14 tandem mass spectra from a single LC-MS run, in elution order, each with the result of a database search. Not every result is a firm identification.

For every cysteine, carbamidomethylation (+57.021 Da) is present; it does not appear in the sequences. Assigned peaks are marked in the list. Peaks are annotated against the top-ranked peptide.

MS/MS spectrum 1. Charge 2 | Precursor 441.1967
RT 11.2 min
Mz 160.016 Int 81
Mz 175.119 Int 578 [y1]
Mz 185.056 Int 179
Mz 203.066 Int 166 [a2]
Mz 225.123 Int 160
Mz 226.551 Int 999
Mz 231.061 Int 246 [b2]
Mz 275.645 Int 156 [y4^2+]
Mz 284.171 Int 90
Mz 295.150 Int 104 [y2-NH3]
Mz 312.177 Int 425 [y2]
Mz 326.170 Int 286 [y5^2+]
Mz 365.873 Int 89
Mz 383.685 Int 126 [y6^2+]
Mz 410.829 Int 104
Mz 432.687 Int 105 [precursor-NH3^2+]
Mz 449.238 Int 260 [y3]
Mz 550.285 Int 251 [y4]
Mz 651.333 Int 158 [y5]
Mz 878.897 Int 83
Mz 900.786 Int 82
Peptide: DDTTHHR [confident, 99%]

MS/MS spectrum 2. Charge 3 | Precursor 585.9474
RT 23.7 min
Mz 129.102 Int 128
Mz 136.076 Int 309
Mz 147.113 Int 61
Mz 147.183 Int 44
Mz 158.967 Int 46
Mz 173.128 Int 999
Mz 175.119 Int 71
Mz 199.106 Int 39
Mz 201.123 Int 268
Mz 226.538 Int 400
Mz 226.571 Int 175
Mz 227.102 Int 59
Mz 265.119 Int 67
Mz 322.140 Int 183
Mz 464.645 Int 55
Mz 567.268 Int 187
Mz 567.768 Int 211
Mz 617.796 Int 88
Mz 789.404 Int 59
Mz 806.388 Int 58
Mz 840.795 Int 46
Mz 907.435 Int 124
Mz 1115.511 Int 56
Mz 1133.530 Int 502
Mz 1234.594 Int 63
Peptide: no reliable match

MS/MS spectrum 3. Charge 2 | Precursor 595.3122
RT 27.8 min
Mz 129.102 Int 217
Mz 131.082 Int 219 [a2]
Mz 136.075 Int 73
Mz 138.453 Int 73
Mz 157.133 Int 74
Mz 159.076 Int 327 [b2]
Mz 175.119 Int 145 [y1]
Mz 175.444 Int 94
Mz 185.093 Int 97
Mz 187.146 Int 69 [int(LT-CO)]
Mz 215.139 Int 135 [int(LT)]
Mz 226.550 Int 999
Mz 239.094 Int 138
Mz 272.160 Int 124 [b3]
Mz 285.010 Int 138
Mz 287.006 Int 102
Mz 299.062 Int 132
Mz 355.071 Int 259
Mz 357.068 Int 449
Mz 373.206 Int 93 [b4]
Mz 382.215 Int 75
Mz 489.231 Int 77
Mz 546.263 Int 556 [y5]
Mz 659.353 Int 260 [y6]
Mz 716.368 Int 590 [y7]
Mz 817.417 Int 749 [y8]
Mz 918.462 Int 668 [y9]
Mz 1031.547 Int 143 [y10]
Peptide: SALTTGIGANER [confident, 99%]

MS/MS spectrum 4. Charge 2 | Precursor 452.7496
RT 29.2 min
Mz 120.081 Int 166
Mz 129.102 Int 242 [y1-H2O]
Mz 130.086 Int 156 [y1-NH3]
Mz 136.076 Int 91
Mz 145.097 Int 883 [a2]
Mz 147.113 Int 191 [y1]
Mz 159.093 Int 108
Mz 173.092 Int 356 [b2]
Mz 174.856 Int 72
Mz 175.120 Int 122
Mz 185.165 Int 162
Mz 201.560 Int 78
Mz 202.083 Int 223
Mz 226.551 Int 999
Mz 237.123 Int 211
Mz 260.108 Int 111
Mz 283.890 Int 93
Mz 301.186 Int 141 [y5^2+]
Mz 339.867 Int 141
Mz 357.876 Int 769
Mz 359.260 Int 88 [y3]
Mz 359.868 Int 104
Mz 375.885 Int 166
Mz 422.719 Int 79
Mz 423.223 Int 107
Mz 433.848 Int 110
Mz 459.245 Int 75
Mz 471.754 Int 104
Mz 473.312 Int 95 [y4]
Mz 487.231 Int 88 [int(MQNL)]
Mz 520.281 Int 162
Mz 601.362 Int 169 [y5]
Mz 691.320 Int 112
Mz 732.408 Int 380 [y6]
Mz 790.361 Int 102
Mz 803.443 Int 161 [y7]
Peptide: TAMQNLVK [confident, 99%]

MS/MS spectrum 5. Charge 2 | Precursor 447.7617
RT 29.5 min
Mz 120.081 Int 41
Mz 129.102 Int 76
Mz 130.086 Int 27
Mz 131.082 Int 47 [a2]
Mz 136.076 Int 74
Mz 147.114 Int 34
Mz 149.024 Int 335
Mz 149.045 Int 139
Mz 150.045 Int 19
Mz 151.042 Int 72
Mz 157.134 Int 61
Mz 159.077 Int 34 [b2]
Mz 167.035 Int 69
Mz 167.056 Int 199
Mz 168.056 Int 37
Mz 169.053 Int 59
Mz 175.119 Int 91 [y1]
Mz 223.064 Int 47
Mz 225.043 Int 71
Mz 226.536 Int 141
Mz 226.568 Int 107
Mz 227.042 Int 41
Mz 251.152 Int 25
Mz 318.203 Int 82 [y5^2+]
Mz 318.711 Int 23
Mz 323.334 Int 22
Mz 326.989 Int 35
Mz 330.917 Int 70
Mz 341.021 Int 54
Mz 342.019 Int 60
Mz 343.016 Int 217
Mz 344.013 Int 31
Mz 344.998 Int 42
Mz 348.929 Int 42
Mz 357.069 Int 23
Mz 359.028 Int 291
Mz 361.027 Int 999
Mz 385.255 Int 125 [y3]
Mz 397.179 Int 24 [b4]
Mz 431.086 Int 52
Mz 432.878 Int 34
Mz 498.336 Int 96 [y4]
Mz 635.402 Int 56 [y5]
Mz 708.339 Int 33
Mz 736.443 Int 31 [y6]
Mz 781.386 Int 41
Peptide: SATHLPLR [leaning, 80%] / anything else [doubtful, 20%]

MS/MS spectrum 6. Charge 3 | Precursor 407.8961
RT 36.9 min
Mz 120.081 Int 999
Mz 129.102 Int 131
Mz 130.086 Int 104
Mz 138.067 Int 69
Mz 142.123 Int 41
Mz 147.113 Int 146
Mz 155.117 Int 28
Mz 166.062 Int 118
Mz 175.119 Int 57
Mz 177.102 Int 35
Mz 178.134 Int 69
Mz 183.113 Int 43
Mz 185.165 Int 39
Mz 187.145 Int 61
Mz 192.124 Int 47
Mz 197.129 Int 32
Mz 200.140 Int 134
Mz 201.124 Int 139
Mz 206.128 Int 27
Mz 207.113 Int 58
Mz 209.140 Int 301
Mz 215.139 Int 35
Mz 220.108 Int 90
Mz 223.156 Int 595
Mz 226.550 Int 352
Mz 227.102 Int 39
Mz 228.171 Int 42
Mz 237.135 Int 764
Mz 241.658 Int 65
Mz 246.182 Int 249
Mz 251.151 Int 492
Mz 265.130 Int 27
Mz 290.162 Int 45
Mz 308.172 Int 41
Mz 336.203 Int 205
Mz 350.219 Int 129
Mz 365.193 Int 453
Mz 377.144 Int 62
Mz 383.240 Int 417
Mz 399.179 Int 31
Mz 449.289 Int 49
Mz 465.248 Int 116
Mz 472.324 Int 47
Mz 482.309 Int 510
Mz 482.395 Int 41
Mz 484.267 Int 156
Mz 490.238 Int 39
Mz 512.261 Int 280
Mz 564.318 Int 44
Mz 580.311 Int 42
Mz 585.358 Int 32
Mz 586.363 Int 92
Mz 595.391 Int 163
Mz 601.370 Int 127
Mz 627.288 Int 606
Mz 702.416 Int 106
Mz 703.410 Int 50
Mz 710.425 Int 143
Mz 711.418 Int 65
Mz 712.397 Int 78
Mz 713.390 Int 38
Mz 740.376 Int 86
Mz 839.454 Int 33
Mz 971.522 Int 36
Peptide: unknown

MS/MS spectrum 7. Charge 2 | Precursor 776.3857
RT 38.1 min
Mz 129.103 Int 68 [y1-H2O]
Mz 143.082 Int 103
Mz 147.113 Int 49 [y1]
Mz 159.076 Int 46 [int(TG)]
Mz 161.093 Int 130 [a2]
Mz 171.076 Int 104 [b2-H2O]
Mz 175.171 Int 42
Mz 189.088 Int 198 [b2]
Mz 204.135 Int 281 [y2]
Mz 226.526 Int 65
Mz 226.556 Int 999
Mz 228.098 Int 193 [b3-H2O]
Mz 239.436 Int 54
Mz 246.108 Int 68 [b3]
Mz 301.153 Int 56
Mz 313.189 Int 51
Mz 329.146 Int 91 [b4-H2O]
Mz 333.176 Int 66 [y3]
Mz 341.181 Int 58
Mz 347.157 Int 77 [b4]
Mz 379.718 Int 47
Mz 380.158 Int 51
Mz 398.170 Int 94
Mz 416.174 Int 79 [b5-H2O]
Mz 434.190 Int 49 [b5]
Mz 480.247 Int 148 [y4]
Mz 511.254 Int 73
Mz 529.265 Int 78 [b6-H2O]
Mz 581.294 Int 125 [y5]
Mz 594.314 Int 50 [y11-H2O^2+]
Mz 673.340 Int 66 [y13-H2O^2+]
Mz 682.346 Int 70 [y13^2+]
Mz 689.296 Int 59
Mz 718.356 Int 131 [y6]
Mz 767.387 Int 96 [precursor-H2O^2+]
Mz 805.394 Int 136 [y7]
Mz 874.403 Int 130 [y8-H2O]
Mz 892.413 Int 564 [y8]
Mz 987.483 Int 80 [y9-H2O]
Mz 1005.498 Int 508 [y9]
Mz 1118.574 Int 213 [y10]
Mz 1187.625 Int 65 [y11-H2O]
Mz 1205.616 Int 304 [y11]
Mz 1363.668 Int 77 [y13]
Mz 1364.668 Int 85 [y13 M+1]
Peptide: STGTSLISSHTFEGK [confident, 99%]

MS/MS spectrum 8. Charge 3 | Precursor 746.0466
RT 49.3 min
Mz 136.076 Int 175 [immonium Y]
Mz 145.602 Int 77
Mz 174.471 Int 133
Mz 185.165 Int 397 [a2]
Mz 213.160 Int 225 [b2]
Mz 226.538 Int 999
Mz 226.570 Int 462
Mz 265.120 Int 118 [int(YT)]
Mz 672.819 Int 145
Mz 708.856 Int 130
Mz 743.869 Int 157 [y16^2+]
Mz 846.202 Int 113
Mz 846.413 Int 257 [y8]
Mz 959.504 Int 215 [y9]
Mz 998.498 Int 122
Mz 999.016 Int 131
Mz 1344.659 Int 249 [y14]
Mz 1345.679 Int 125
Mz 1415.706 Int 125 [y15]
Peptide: VIYTSSVAAGN[Deamidated]GGVIGPHYASSK [fairly confident, 85%] / anything else [doubtful, 15%]

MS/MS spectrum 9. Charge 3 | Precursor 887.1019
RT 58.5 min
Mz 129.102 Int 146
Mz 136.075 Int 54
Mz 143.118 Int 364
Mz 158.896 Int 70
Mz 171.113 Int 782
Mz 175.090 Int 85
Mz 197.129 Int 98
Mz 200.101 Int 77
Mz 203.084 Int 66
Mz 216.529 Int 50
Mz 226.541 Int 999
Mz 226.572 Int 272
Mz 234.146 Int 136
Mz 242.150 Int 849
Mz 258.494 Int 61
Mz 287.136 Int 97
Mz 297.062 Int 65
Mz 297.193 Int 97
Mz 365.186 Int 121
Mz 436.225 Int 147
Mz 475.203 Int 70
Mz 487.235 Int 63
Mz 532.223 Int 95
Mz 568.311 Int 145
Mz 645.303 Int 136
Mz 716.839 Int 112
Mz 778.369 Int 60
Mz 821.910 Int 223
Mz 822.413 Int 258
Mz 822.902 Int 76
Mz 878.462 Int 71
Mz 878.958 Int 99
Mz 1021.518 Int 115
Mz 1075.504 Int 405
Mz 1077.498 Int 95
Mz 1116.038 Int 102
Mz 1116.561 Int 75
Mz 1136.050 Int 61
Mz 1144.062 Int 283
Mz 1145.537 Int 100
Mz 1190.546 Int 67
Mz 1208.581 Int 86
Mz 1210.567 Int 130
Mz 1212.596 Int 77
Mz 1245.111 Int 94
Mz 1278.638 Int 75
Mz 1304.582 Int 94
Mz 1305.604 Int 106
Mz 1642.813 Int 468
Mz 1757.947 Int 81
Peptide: no peptide assigned

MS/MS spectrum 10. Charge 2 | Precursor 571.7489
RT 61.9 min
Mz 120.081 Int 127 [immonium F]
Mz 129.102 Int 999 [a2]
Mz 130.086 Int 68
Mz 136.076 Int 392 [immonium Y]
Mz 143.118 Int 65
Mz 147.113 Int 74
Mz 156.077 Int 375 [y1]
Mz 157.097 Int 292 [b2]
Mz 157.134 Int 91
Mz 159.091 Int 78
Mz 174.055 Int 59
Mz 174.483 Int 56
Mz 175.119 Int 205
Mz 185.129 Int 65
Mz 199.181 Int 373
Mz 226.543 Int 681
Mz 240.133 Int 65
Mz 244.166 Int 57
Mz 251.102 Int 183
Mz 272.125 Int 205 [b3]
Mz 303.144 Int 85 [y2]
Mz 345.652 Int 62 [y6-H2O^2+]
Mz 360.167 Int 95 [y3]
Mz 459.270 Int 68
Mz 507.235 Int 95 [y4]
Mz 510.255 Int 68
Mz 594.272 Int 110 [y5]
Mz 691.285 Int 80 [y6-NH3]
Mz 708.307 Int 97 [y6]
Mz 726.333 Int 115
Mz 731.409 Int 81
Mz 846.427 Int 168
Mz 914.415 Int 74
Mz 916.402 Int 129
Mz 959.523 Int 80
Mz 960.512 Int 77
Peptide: GVDYNSFGFH [confident, 99%]

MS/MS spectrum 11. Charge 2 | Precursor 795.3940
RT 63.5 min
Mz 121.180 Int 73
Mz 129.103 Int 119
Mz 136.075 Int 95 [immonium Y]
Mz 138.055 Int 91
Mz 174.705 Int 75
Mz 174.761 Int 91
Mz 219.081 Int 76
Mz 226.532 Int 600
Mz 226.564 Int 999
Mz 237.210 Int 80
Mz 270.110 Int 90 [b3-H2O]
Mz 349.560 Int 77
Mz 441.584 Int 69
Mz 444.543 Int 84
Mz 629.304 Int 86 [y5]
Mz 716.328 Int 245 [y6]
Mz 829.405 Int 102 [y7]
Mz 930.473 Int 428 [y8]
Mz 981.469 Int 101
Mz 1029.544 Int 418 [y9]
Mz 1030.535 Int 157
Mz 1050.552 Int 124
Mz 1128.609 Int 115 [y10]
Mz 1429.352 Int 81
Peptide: ASESSVVTLSYGSFR [fairly confident, 90%]

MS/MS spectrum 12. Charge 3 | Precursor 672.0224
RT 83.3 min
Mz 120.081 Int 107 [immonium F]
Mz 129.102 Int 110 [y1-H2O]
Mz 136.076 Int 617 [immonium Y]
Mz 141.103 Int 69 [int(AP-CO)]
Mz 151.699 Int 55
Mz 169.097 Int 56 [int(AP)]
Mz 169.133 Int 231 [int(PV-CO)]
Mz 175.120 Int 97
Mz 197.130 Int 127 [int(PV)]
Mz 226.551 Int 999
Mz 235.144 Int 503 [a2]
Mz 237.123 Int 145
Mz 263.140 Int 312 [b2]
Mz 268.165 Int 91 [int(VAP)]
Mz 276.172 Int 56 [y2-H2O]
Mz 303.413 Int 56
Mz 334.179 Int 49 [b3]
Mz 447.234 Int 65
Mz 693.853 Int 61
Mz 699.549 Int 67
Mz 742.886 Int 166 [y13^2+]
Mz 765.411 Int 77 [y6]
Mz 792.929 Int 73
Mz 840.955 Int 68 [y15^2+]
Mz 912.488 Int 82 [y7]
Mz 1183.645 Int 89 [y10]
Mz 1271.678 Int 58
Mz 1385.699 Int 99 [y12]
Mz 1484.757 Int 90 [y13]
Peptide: YVAPVVDSSAIFKDDIFK [fairly confident, 90%]

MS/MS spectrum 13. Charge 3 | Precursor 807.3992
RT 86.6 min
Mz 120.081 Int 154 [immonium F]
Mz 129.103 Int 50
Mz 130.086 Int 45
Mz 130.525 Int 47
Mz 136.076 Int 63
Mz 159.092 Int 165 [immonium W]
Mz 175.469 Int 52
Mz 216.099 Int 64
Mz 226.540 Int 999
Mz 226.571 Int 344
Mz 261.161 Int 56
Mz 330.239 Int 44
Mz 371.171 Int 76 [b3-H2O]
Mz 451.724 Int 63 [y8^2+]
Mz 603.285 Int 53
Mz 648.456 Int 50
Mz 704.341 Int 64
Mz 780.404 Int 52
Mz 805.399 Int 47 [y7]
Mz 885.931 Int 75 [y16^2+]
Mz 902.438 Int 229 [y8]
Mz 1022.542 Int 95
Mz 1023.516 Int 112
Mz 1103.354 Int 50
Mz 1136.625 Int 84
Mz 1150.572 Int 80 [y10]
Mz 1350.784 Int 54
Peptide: TTWFIPGHSLETFPEEMAAVR via the M+1 peak [tentative, 60%] / anything else [tentative, 40%]

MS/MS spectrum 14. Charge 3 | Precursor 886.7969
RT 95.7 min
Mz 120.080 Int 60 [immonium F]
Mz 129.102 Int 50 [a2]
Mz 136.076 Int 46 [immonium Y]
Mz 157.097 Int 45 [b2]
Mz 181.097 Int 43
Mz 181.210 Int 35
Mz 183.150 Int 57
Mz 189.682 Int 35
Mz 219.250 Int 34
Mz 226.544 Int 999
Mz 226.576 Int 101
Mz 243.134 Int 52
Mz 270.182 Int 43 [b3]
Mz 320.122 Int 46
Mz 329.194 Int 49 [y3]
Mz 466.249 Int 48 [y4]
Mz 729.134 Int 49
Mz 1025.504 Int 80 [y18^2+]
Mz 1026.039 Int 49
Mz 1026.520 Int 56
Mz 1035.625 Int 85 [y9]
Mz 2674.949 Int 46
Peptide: GVLEPIPTFSTCYSAPFIVLHPGR [fairly confident, 90%]

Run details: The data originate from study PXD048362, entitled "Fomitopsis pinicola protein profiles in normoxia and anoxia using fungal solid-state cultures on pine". Species: Fomitopsis pinicola. Enzyme: trypsin. The mass spectrometer was Orbitrap Exploris 480.